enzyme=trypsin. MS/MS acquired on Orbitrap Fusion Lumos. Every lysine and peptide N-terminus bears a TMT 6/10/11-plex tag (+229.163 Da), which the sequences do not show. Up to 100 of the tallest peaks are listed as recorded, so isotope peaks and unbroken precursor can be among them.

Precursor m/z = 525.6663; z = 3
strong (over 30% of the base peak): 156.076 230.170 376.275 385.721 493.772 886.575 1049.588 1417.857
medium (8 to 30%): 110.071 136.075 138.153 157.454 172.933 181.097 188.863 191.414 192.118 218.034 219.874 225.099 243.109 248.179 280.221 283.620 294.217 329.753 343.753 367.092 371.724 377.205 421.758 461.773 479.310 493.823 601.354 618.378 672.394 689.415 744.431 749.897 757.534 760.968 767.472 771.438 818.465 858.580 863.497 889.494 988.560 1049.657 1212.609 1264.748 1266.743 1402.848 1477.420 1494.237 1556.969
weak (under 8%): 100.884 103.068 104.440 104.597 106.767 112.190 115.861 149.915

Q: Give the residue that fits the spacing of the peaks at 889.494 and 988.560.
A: Measured gap 99.066 versus residue mass 99.068: a match to valine (V).

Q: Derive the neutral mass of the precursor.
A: Take the m/z, subtract 1.00728, multiply what remains by 3, and you get 1573.977 Da.

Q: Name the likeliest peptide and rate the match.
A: KVAEANQK (confident)

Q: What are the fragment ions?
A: y1 (376.275), y3 (618.378), y4 (689.415), y6 (889.494), y7 (988.560), b1++ (294.217), b2++ (343.753), b3 (757.534), b4 (886.575), b5++ (479.310), y3-NH3 (601.354), y4-NH3 (672.394), a4 (858.580), cleaved tag (230.170)

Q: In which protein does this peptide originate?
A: U4/U6 small nuclear ribonucleoprotein Prp31 (PRPF31, A0A8C0M5W5), residues 471 to 478.

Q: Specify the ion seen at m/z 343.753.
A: That peak, m/z 343.753, is b2++: the first 2 residues (KV), charge 2+.